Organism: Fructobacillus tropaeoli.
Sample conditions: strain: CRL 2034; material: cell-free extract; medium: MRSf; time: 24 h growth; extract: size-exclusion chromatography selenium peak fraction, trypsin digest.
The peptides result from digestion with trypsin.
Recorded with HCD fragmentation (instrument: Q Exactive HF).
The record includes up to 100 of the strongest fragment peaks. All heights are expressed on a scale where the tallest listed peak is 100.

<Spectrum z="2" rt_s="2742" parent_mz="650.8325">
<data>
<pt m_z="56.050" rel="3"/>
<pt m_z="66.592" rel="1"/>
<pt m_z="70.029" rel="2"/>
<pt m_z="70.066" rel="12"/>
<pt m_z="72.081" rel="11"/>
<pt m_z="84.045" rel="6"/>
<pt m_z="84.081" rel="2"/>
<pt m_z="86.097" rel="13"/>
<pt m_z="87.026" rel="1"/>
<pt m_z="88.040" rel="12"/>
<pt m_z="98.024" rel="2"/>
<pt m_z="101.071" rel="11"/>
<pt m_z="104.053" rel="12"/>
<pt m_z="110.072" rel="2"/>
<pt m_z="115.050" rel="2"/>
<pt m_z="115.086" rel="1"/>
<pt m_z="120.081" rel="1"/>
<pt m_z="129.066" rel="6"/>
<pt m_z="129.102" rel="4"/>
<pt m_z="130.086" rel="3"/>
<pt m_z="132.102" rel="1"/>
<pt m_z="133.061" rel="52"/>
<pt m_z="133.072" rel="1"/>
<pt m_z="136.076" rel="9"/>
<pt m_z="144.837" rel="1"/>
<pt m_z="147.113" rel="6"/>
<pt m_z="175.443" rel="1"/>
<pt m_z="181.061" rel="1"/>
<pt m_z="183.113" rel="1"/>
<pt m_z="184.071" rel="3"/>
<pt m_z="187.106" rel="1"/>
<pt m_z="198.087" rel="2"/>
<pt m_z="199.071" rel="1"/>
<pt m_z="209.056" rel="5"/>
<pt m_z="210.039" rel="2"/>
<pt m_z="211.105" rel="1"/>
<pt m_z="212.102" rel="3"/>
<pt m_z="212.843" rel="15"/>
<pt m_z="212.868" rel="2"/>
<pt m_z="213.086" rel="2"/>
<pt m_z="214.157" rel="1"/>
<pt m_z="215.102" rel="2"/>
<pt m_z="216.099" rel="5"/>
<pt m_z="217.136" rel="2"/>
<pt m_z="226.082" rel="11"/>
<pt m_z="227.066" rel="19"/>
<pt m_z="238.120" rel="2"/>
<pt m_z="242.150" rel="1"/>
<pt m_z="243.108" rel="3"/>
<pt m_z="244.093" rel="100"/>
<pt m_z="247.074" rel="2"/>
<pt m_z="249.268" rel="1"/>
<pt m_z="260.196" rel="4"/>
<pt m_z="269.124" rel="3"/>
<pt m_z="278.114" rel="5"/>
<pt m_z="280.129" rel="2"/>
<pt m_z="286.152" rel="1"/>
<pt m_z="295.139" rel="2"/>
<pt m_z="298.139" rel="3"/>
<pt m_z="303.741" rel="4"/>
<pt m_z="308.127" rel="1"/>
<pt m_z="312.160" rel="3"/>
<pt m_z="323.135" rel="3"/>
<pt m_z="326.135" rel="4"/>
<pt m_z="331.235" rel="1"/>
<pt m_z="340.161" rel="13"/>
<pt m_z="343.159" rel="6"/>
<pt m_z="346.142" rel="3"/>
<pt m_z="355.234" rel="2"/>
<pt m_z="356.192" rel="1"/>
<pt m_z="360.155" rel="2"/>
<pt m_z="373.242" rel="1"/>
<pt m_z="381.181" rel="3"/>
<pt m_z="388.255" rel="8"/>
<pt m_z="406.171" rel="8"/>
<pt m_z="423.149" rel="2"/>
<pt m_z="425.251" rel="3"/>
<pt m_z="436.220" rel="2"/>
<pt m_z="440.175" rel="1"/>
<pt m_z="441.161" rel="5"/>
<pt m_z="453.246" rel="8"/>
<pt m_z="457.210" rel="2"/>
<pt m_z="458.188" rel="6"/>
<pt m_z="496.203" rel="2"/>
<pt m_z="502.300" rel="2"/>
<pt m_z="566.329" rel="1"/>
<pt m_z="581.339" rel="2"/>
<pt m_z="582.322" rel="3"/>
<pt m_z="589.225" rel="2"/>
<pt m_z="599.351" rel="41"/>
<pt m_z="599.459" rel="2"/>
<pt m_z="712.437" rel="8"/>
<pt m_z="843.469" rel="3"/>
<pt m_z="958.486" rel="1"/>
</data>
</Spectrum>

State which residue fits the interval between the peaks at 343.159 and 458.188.
Measured gap 115.029 versus residue mass 115.027: a match to aspartate (D).

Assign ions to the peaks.
70.066 → P immonium
72.081 → V immonium
84.045 → Q-NH3 immonium
84.081 → K-NH3 immonium
86.097 → L/I immonium
88.040 → a1
101.071 → Q immonium
104.053 → M immonium
129.066 → internal-GA
129.102 → y1-H2O
130.086 → y1-NH3
147.113 → y1
187.106 → internal-VD-CO
212.102 → internal-PN
215.102 → internal-VD
216.099 → a2
226.082 → b2-H2O
227.066 → b2-NH3
242.150 → internal-GAI
243.108 → internal-NGA
244.093 → b2
247.074 → internal-DM
260.196 → y2
269.124 → internal-PNG
326.135 → b3-NH3
331.235 → y3
340.161 → internal-PNGA
343.159 → b3
346.142 → internal-VDM
356.192 → internal-NGAI
388.255 → y4
440.175 → b4-H2O
441.161 → b4-NH3
453.246 → internal-PNGAI
457.210 → internal-DMLP
458.188 → b4
502.300 → y5
582.322 → y6-NH3
589.225 → b5
599.351 → y6
712.437 → y7
843.469 → y8
958.486 → y9

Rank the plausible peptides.
DQVDMLPNGAIK
Estimated confidence: 99%